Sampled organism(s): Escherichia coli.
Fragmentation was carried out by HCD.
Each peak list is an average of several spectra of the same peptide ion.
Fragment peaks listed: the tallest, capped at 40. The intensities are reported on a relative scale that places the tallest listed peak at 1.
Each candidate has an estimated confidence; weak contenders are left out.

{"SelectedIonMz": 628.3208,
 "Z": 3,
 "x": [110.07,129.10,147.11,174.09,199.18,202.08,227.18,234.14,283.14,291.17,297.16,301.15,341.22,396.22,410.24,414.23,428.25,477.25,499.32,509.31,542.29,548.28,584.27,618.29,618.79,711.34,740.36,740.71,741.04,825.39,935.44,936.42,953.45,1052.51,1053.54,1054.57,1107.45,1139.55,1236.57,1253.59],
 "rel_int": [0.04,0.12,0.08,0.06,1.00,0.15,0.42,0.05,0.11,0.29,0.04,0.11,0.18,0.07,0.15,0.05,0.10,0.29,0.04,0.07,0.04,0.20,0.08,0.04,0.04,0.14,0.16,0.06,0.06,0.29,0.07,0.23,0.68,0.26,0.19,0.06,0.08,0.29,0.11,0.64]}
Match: M(+15.99)QKLINSVQNYAWGSK
Probability: 0.99
Intensity explained: 84%
From protein: Mannose-6-phosphate isomerase (manA, P00946)
Protein positions: 1-16
Organism: Escherichia coli
Order taken from the database: M1-I5
Ions assigned: y1-H2O (129.10), y1 (147.11), internal NS-CO (174.09), internal LI-CO (199.18), internal NS (202.08), internal LI (227.18), y2 (234.14), internal NSV-H2O (283.14), y3 (291.17), internal NSV (301.15), internal LIN (341.22), internal INSV (414.23), internal LINS (428.25), y4 (477.25), y5 (548.28), y11-H2O++ (618.29), y11-NH3++ (618.79), y6 (711.34), y7 (825.39), y8-H2O (935.44), y8-NH3 (936.42), y8 (953.45), y9 (1052.51), y10 (1139.55), y11-NH3 (1236.57), y11 (1253.59)